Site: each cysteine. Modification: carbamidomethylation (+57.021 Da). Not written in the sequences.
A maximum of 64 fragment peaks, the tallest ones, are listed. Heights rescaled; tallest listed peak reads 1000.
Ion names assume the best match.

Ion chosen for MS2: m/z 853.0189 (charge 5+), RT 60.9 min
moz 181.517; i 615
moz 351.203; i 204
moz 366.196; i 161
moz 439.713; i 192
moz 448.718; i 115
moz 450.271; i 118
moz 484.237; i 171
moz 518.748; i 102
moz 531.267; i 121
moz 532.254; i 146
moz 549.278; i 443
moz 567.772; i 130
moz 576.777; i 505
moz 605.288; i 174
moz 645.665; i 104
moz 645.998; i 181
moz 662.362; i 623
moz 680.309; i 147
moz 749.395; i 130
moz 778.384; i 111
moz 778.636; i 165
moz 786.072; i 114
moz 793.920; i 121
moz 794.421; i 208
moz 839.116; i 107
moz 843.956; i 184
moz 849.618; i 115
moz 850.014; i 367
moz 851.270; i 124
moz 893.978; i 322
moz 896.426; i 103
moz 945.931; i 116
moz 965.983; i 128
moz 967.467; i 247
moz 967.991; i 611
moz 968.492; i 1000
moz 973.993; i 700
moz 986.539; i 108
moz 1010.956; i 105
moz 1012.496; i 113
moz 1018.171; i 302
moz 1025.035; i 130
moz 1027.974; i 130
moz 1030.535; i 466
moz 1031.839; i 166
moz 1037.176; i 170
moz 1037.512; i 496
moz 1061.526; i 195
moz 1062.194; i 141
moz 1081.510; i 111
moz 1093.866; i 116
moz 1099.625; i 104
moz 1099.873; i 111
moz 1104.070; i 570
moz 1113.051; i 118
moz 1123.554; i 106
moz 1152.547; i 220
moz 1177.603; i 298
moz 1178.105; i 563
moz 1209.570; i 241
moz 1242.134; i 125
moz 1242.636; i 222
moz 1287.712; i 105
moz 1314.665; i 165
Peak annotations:
mz,ion
351.20,y3
366.20,b8-H2O++
439.71,b9-H2O++
448.72,b9++
450.27,y4
484.24,b10++
531.27,b6-H2O
532.25,b11-H2O++
549.28,b6
567.77,b12-H2O++
576.78,b12++
605.29,b13++
662.36,b7
749.40,b8
793.92,y14++
794.42,y14++ M+1
849.62,prec-NH3^5
893.98,y16++
896.43,b9
945.93,b20-NH3++
967.47,b10
973.99,y17++
986.54,y9
1018.17,y27+++
1027.97,b21++
1030.54,y18++
1037.18,y28+++
1037.51,y28+++ M+1
1081.51,b11
1099.63,y10
1104.07,y19++
1152.55,b12
1177.60,y20++
1178.11,y20++ M+1
1209.57,b13
Best hit: HTGPGVLSM[Oxidation]ANAGPNTNGSQFFLCTVETAWLDGKHVVFGK
How sure: probable
Competing matches: n/a
Mods: oxidation on M9 | Precursor mass error: +1.4 ppm | Intensity explained: 60% | Order not fixed by the main ion series: H1-V6, P14-Q20, T25-V26, E27-W30, D32-V36, F38-K40

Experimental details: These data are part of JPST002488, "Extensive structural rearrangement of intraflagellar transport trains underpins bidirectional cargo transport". The biological material was derived from Chlamydomonas reinhardtii. Conditions of this sample: strain: CC-4422 (dhc1b-3, mt+); genotype: dhc1b-3 temperature-sensitive dynein-2 heavy chain mutant; material: cilia; treatment: 34 °C for 10 hours, in situ DSSO cross-linking; medium: Tris-acetate-phosphate (TAP); extract: DSSO cross-linked peptides, size exclusion chromatography fraction; fraction: SEC B2. The peptides result from digestion with trypsin. What were the spectra measured on? Orbitrap Eclipse.